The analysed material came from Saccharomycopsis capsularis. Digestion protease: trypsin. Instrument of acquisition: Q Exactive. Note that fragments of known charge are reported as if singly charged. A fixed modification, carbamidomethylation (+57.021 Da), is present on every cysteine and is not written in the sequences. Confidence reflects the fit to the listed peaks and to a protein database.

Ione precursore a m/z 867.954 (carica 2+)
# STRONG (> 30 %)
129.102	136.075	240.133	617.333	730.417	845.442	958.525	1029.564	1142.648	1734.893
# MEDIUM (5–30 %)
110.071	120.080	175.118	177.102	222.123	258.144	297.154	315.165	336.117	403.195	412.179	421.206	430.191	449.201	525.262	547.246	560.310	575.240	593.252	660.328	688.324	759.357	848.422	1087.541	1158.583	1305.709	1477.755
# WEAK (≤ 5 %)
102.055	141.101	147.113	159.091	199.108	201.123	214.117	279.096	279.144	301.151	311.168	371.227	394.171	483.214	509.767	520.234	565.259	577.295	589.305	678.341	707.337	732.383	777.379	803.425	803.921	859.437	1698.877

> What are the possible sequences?
EKGDYLAIDLGGTNLR (confident)

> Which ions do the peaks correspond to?
a1 102.055, Imm-Y 136.075, y1 175.118, b2-H2O 240.133, b2 258.144, int DY 279.096, b3-H2O 297.154, int KGD 301.151, b3 315.165, int GDY 336.117, b4-H2O 412.179, b4 430.191, int GDYL 449.201, y5 560.310, a5 565.259, b5-H2O 575.240, b5 593.252, y6 617.333, b6-H2O 688.324, y7 730.417, b7-H2O 759.357, b7 777.379, y15^2 803.425, y15^2 iso1 803.921, y8 845.442, prec-NH3^2 859.437, y9 958.525, y10 1029.564, y11 1142.648, y12 1305.709, y14 1477.755, prec 1734.893

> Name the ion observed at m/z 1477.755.
m/z 1477.755 is identified as y14, representing the last 14 residues (GDYLAIDLGGTNLR), charge 1+.

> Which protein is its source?
Phosphotransferase (DASC09_051840, A0AAV5QTM5, Saccharomycopsis crataegensis), residues 78 to 93.

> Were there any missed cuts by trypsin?
The peptide has 1, after K2.